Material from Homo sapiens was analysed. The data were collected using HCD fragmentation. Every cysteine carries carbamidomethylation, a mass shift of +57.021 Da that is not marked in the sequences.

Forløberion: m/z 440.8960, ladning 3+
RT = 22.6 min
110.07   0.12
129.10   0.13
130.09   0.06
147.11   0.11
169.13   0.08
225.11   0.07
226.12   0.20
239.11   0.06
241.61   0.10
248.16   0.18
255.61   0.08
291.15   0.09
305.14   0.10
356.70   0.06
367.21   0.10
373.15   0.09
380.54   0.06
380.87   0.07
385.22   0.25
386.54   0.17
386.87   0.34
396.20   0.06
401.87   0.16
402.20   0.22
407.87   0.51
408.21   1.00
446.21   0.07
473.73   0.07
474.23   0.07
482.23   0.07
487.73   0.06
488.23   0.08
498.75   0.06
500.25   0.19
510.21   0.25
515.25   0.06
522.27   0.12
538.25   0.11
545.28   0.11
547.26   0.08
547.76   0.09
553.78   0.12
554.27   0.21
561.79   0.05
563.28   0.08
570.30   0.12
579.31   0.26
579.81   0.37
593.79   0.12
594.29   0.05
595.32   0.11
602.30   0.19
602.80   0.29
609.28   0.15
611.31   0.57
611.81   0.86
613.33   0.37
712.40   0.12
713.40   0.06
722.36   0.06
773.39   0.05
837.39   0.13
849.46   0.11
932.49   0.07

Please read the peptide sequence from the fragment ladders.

At charge 3+, a precursor m/z of 440.8960 gives a neutral mass of 1319.666 Da.

For the y series, read from the C-terminus and start from water plus a proton (19.018):
y1 147.11: +128.09 = K
y2 248.16: +101.05 = T
y3 385.22: +137.06 = H
y4 500.25: +115.03 = D
y5 613.33: +113.08 = L/I
y6 712.40: +99.07 = V
y7 849.46: +137.06 = H
Between the last y ion and the whole peptide (MH+): 471.21 = a gap that this step does not resolve

Sequence with mass gaps: {471.21}HVLDHTK. Mass does not tell L from I, so L stands for either.

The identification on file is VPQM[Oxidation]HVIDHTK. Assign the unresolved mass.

VPQM[Oxidation] weighs 471.215, for the gap of 471.21.
The whole peptide comes to 1319.666 Da, against 1319.666 measured.

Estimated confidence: near certain
Assigned peaks: 110.07: imm(H), 129.10: y1-H2O, 130.09: y1-NH3, 147.11: y1, 169.13: a2, 248.16: y2, 305.14: b5(2+), 356.70: y6(2+), 367.21: y3-H2O, 373.15: int PQM[Oxidation], 385.22: y3, 407.87: y10(3+), 498.75: y8(2+), 500.25: y4, 510.21: int PQM[Oxidation]H, 553.78: y9-H2O(2+), 554.27: y9-NH3(2+), 579.31: y10-CH4SO(2+), 579.81: y10-CH4SO(2+) 13C, 595.32: y5-H2O, 602.30: y10-H2O(2+), 602.80: y10-NH3(2+), 609.28: b5, 611.31: y10(2+), 611.81: y10(2+) 13C, 613.33: y5, 712.40: y6, 849.46: y7, 932.49: y8-CH4SO